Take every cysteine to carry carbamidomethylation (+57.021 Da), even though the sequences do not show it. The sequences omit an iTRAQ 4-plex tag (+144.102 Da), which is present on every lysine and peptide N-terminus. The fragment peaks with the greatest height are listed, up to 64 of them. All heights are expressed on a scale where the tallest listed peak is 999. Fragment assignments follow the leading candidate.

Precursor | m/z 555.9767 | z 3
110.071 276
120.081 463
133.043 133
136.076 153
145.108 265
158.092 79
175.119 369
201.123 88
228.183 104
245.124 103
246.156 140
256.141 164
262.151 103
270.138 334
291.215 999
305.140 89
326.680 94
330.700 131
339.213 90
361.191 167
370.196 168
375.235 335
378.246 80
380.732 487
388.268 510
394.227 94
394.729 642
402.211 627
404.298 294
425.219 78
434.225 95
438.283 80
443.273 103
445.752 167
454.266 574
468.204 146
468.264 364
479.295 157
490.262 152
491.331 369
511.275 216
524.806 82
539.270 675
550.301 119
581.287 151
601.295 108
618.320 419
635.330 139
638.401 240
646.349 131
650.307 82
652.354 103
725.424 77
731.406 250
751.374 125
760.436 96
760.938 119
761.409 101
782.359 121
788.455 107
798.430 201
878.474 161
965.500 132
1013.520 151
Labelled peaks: [(175.119, "y1 +R"), (262.151, "y2 +S"), (375.235, "y3 +I"), (490.262, "y4 +D"), (618.320, "y5 +Q"), (731.406, "y6 +I"), (878.474, "y7 +F"), (330.700, "b3^2 +EKN"), (788.455, "b4 +Q"), (394.729, "b4^2"), (468.264, "b5^2 +F"), (524.806, "b6^2 +I"), (646.349, "b8^2 +QD"), (158.092, "y1-NH3"), (245.124, "y2-NH3"), (601.295, "y5-NH3"), (246.156, "a1"), (550.301, "precursor-NH3^3"), (120.081, "F immonium"), (145.108, "whole tag")]
Proposed peptide: EKNQFIQDISR
Assignment confidence: high
Mass error: -0.4 ppm | Bond coverage: 8 of 10 | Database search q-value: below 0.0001 | From protein: Dynein regulatory complex protein 10 (Iqcd, Q9D3V1) | Position in protein: 204-214 | Order not fixed by the main ion series: E1-N3

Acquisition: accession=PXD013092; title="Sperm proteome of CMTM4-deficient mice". This one is from Mus musculus. Proteolytic enzyme: trypsin. Recorded on Q Exactive.